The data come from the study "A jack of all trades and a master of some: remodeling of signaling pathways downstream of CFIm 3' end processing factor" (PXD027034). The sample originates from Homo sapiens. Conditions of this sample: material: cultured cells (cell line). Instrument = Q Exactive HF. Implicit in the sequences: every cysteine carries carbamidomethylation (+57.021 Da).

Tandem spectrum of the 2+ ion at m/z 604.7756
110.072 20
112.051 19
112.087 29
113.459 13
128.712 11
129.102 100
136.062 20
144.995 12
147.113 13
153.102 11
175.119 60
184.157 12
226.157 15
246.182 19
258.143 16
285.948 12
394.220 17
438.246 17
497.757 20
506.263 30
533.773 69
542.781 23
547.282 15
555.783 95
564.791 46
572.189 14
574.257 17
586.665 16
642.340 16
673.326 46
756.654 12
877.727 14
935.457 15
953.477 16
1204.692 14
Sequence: no confident match